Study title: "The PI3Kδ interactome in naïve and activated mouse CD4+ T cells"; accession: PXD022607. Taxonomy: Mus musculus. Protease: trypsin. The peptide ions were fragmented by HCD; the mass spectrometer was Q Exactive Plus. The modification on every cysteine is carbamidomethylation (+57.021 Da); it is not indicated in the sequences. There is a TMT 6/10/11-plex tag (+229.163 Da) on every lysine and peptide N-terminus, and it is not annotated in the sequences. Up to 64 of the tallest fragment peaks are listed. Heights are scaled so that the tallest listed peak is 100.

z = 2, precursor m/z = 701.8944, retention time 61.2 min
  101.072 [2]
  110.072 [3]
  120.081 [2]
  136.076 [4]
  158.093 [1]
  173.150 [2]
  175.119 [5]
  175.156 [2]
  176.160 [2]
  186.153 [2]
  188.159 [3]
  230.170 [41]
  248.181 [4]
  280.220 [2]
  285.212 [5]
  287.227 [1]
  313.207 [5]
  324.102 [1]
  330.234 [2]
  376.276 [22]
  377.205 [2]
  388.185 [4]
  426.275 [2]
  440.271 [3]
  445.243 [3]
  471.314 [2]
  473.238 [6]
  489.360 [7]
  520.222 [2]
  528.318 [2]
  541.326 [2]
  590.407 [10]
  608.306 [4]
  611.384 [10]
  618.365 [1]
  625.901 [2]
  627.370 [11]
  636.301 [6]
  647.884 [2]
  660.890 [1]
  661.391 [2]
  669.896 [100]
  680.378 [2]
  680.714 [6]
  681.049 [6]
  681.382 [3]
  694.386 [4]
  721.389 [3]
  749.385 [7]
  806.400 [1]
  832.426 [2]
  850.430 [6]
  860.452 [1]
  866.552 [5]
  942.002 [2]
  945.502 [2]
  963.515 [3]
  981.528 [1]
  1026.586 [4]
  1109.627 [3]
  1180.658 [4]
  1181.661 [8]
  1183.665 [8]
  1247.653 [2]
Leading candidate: M(+15.99)CYLTIK - 0.90
PTMs: oxidation on M1 | Precursor mass error: -1.7 ppm | Cleavages seen: 5 of 6 | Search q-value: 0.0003
Fragment ions: {"376.276": "y1", "489.360": "y2", "590.407": "y3", "866.552": "y5", "1026.586": "y6", "377.205": "b1", "473.238": "b2-CH4SO", "636.301": "b3-CH4SO", "749.385": "b4-CH4SO", "850.430": "b5-CH4SO", "963.515": "b6-CH4SO", "669.896": "prec-CH4SO(2+)", "136.076": "imm. Y", "230.170": "whole tag"}